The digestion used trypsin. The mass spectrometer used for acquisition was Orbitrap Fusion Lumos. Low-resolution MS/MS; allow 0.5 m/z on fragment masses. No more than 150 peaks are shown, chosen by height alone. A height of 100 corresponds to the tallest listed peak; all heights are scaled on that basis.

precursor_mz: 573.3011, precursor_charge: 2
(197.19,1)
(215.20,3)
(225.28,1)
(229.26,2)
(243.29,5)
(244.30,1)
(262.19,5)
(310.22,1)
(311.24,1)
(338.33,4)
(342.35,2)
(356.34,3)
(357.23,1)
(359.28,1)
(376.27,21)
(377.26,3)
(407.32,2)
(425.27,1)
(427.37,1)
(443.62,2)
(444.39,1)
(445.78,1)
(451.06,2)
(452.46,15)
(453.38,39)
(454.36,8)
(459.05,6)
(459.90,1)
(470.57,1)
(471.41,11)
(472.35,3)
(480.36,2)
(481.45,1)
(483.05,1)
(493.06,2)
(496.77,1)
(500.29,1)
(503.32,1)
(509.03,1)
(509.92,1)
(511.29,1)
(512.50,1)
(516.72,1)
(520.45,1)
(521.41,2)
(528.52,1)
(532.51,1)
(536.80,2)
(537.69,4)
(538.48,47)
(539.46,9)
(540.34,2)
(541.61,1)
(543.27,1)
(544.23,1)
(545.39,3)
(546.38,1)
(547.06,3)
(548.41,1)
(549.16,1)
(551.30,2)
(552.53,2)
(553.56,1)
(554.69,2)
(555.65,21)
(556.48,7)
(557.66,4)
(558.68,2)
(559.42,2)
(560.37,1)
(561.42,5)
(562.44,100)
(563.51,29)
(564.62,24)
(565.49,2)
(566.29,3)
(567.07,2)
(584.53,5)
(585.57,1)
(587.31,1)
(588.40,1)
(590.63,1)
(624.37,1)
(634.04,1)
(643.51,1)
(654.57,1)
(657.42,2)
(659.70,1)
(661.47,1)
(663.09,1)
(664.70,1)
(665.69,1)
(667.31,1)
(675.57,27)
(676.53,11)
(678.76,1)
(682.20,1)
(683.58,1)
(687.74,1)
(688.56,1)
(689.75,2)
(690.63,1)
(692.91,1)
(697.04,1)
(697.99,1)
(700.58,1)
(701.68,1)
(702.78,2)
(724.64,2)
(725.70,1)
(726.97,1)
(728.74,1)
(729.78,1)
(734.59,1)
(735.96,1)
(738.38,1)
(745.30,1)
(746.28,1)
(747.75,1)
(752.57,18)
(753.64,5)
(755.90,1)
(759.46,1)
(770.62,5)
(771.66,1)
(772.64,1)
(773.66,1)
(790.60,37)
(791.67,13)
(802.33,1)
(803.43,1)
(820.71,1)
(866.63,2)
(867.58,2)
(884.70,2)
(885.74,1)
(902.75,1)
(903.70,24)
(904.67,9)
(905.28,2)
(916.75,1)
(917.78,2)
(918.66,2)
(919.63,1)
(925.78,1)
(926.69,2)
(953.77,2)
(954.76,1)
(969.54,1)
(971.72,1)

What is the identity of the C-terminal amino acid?
Arginine, symbol R.

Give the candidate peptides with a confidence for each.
{"ELLDIWNSR": "firm"}

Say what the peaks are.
[(243.29, "b2"), (262.19, "y2"), (356.34, "b3"), (357.23, "b3 isotope"), (376.27, "y3"), (377.26, "y3 isotope"), (452.46, "y7++"), (453.38, "b4-H2O"), (454.36, "b4-H2O isotope"), (471.41, "b4"), (472.35, "b4 isotope"), (545.39, "y4-NH3"), (546.38, "y4-NH3 isotope"), (562.44, "y4"), (563.51, "y4 isotope"), (584.53, "b5"), (585.57, "b5 isotope"), (657.42, "y5-H2O"), (675.57, "y5"), (676.53, "y5 isotope"), (752.57, "b6-H2O"), (753.64, "b6-H2O isotope"), (770.62, "b6"), (771.66, "b6 isotope"), (790.60, "y6"), (791.67, "y6 isotope"), (884.70, "b7"), (885.74, "b7 isotope"), (903.70, "y7"), (904.67, "y7 isotope")]

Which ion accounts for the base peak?
The peak at m/z 562.44 comes from y4, that is, the last 4 residues (WNSR), charge 1+.

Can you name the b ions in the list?
b2, b3, b4, b5, b6 and b7.

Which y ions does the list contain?
y2, y3, y4, y5, y6 and y7.

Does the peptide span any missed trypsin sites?
No site was missed.